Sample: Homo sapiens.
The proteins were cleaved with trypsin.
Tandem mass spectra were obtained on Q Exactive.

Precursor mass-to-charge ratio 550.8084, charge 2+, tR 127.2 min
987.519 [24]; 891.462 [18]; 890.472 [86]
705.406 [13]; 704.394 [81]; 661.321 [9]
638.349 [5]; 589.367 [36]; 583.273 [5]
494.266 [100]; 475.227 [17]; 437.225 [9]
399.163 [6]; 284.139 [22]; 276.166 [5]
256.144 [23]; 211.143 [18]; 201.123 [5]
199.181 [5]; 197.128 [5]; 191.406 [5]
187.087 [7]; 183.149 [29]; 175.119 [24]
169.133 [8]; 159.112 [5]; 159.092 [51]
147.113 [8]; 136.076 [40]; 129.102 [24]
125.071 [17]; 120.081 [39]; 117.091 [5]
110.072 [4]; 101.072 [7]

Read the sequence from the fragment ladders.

The precursor has m/z 550.8084 and charge 2+, which gives a neutral mass of 1099.602 Da.

y series (read from the C-terminus; start 19.018, water plus a proton):
y1 175.119: +156.101 = R
y2 276.166: +101.047 = T
y(n) 589.367: +313.201 = an unread stretch
y(n) 704.394: +115.027 = D
y(n) 890.472: +186.078 = W
y(n) 987.519: +97.047 = P
Step from the last y ion to MH+: 113.09 = L/I

That gives LPWD[gap 313.201]TR; these steps do not settle the rest. Any L could be I.

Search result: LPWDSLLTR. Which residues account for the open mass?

- SLL: calculated 313.200, observed 313.201
Its calculated mass is 1099.603 Da, and the precursor gives 1099.602.

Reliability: almost certain
What each peak is:
ion	m/z
immonium W	159.092
y1	175.119
a2	183.149
internal SL	201.123
b2	211.143
internal PW-CO	256.144
y2	276.166
internal PW	284.139
internal PWD	399.163
y7-NH3^2+	437.225
y8^2+	494.266
y5	589.367
y6	704.394
y7	890.472
y8	987.519